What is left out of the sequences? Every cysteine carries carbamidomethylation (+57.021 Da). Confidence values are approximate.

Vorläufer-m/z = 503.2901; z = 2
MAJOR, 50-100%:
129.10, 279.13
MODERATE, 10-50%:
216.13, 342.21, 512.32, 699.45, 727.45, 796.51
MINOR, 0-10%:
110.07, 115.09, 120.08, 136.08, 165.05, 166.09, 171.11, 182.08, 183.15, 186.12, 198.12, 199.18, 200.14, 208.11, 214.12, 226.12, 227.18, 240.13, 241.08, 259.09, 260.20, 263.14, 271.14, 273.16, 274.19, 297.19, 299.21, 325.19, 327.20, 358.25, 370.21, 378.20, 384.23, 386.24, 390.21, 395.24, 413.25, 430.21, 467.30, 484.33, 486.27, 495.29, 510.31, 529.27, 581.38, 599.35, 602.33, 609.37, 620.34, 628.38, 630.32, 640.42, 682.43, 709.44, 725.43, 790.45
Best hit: SKGIKNVPY (confidence 99%)
PTMs: none | Calculated monoisotopic mass: 1004.5655 Da | Intensity explained: 43% | Bond coverage: 6 of 8 | Protein match: Large ribosomal subunit protein eL31 (rpl-31, Q9U332) | Organism: Caenorhabditis elegans
What each peak is: 182.08 is y1, 279.13 is y2, 378.20 is y3, 620.34 is y5, 790.45 is y7, 216.13 is b2, 273.16 is b3, 386.24 is b4, 628.38 is b6, 727.45 is b7, 198.12 is b2-H2O, 709.44 is b7-H2O, 358.25 is a4, 699.45 is a7, 299.21 is internal KGI, 342.21 is internal KNV, 413.25 is internal GIKN, 136.08 is Imm-Y

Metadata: Organism of origin: Caenorhabditis elegans. Experimental condition: strain: syp-4::ha(ie29); gfp::cosa-1(meIs8); genotype: HA-tagged SYP-4, GFP-tagged COSA-1; material: meiotic nuclei from germline; time: young adult (48 hours after L1); medium: peptone-enriched nematode growth medium with E. coli OP50; treatment: bait: anti-HA antibody (SYP-4::HA); extract: anti-HA immunoprecipitation, in-gel digestion. For digestion, chymotrypsin was used.